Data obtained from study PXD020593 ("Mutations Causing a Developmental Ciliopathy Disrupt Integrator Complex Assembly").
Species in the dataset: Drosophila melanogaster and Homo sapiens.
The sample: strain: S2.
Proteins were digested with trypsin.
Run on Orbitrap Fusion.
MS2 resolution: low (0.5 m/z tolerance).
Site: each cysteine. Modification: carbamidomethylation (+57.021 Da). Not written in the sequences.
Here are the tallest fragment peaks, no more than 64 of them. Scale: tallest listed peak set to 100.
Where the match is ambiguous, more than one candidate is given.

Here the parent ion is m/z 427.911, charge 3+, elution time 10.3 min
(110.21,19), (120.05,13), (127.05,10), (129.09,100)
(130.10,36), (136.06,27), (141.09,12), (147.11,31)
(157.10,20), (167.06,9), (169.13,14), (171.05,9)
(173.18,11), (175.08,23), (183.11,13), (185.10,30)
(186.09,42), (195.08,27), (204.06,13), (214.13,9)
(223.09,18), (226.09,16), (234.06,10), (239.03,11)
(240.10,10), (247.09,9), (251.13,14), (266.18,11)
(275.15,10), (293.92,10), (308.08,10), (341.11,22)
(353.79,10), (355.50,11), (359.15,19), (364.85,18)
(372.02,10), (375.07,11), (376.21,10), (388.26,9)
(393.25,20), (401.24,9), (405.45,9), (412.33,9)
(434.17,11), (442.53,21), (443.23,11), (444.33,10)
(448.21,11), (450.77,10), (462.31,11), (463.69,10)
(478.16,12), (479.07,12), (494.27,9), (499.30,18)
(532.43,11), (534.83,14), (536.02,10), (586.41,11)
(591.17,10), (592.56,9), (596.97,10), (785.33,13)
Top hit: NVALVGHLHHGK
Match confidence: almost certain
Modifications: none
Theoretical neutral mass: 1280.7102 Da
Matched intensity: 34%
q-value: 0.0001
Precursor neutral mass: 1280.711 Da
Peak labels: imm. H = 110.21, y1-H2O = 129.09, y1 = 147.11, a2 or y2-H2O = 186.09, y2 = 204.06, b2 = 214.13, y3 = 341.11, y6++ = 364.85, y7++ = 393.25, y4 = 478.16, y9++ = 499.30, y10++ = 534.83, y5 = 591.17, y7 = 785.33